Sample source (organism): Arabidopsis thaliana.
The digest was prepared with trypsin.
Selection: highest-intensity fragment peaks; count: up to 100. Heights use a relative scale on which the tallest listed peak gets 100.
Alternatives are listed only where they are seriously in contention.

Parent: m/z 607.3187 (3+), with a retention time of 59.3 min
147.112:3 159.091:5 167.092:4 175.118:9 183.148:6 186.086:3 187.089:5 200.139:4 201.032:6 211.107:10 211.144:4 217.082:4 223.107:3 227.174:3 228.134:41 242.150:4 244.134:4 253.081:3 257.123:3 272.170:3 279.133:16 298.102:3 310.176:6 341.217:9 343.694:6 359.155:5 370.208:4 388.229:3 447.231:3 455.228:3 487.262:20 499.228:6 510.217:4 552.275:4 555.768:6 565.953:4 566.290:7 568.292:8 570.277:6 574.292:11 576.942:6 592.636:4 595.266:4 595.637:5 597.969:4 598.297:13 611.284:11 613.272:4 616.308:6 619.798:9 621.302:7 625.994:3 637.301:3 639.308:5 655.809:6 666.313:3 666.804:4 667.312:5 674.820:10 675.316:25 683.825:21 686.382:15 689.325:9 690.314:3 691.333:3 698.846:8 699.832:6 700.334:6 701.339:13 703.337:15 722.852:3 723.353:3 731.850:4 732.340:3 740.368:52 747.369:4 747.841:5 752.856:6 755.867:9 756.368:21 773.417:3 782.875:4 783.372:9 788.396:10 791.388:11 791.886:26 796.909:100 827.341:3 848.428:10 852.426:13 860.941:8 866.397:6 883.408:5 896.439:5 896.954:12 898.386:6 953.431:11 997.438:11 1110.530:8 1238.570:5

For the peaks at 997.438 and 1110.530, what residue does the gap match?
They sit 113.092 apart, and that matches leucine or isoleucine (L/I) (residue mass 113.084).

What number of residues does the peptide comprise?
15 residues.

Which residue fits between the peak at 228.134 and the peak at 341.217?
The residue matching the gap of 113.083 is leucine or isoleucine (L/I), residue mass 113.084.

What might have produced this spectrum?
* VQIIQQINH[Carbamidomethyl]DGEVNR (confidence 90%)

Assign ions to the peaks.
175.12	y1
200.14	a2
211.11	b2-NH3
227.17	int II
228.13	b2
242.15	int QI
257.12	int QQ
279.13	y5-NH3²⁺
341.22	b3
370.21	int IQQ
388.23	y3
499.23	y8²⁺
555.77	y9²⁺
574.29	y5
611.28	y10-NH3²⁺
619.80	y10²⁺
674.82	y11-H2O²⁺
675.32	y11-NH3²⁺
683.83	y11²⁺
689.33	y6
731.85	y12-NH3²⁺
740.37	y12²⁺
788.40	y13-NH3²⁺
796.91	y13²⁺
852.43	y14-NH3²⁺
860.94	y14²⁺
883.41	y7
997.44	y8
1110.53	y9
1238.57	y10